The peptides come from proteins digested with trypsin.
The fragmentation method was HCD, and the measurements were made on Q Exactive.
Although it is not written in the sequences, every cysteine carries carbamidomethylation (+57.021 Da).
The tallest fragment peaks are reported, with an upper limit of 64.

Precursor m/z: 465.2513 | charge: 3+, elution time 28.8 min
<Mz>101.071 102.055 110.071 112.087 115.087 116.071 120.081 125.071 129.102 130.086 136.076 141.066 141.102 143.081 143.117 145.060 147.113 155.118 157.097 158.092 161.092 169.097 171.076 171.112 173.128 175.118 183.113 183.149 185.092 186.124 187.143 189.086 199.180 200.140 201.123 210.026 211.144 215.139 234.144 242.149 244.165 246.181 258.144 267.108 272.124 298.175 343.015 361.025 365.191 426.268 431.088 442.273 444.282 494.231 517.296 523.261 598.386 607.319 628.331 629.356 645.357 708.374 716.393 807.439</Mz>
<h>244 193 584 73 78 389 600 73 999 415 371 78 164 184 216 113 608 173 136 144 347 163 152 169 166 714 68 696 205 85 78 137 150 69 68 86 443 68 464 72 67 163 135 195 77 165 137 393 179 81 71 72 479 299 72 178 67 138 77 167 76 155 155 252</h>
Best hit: NLHEIASGGAPLSK
Estimated probability: 0.99
Mods: none
Calculated mass: 1392.7361 Da
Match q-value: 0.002
Precursor neutral mass: 1392.732 Da
Termini: one end was not made by the enzyme
Annotation: {"E immonium": 102.055, "H immonium": 110.071, "y1-H2O+": 129.102, "y1-NH3+": 130.086, "y1+": 147.113, "a2+": 200.140, "y2+": 234.144, "internal PLS": 298.175, "b3+": 365.191, "y4-H2O+": 426.268, "y4+": 444.282, "b4+": 494.231, "b5+": 607.319, "y7+": 629.356, "y8+": 716.393}